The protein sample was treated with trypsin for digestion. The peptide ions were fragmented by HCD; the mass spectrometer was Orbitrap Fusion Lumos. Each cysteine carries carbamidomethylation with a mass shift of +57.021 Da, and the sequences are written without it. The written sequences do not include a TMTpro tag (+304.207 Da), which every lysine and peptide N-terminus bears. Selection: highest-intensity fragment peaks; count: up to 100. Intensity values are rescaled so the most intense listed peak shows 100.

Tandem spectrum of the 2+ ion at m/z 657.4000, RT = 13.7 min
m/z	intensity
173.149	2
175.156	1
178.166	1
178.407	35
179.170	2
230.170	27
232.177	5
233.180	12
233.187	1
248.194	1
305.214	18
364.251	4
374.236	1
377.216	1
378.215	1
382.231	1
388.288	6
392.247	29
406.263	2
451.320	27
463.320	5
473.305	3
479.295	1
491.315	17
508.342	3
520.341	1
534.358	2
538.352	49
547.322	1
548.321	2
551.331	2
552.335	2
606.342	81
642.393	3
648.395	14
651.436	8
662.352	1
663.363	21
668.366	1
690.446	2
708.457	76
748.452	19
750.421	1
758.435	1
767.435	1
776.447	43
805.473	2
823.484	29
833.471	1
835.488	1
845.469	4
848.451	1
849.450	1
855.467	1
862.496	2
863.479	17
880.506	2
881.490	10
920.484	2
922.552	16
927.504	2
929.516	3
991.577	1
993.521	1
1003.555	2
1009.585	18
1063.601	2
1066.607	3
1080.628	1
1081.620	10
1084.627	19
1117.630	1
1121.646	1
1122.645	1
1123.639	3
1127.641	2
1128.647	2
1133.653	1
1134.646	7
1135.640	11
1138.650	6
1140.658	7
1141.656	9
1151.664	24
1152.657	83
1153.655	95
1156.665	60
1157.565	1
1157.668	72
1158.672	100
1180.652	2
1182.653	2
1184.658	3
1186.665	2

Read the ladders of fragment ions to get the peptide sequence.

Charge 2+ and m/z 657.4000 put the neutral mass of the precursor at 1312.785 Da.

y ladder from the C-terminus, baseline water + proton = 19.018:
y1 451.320: +432.302 = K(+304.21)
y2 538.352: +87.032 = S
y3 651.436: +113.084 = L/I
y4 708.457: +57.021 = G
y5 823.484: +115.027 = D
y6 922.552: +99.068 = V
From the final y ion to the whole peptide (MH+): 391.24 = S with the terminal +304.21

Take a proton (1.007) as the start and read the b series from the N-terminus:
b1 392.247: +391.240 = S with the terminal +304.21
b2 491.315: +99.068 = V
b3 606.342: +115.027 = D
b4 663.363: +57.021 = G
b5 776.447: +113.084 = L/I
b6 863.479: +87.032 = S
The whole peptide (MH+ - H2O) lies 432.30 above the last b ion, matching K(+304.21)

SVDGISK, calculated mass 1312.785 Da, is the peptide that was matched. The masses do not tell L from I, so that choice is not read from the ladders.

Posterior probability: 99%
Annotation:
- 305.21: whole tag
- 364.25: a1
- 392.25: b1
- 451.32: y1
- 463.32: a2
- 473.31: b2-H2O
- 491.32: b2
- 520.34: y2-H2O
- 538.35: y2
- 606.34: b3
- 648.40: precursor-H2O^2
- 651.44: y3
- 663.36: b4
- 690.45: y4-H2O
- 708.46: y4
- 748.45: a5
- 758.44: b5-H2O
- 776.45: b5
- 805.47: y5-H2O
- 823.48: y5
- 835.49: a6
- 845.47: b6-H2O
- 863.48: b6
- 922.55: y6